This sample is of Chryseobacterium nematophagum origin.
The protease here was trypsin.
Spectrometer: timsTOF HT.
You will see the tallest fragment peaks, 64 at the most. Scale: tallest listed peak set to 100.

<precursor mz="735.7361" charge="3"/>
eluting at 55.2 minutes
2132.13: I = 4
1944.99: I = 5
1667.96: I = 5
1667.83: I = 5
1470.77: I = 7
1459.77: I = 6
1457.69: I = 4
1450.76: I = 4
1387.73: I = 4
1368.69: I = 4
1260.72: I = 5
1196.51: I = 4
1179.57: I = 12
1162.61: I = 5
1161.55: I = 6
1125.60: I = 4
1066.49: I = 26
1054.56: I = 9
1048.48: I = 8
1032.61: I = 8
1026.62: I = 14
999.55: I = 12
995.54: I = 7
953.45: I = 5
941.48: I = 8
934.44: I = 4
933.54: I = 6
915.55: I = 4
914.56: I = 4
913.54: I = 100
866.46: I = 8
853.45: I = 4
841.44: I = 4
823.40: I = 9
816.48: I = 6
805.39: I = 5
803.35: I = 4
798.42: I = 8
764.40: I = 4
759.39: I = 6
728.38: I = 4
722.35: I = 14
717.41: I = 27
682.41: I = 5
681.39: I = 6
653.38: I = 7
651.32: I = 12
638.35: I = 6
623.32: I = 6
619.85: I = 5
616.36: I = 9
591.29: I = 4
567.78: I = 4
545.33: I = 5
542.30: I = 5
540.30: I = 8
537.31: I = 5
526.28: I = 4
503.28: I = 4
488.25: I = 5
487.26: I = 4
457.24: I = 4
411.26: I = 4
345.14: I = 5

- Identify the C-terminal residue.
  Lysine, K.

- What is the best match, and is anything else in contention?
  * LVM[+15.9949]QYATENIIPVTLELGGK (high)

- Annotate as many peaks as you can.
  345.14: internal-TEN; 411.26: internal-IPVT; 488.25: b4; 503.28: y5; 540.30: internal-PVTLE; 616.36: y6; 651.32: b5; 653.38: internal-PVTLEL; 717.41: y7; 722.35: b6; 805.39: b7-H2O; 816.48: y8; 823.40: b7; 913.54: y9; 934.44: b8-H2O; 1026.62: y10; 1048.48: b9-H2O; 1066.49: b9; 1161.55: b10-H2O; 1179.57: b10; 1470.77: b13-H2O

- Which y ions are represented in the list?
  y5, y6, y7, y8, y9 and y10.

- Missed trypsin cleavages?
  Zero missed sites.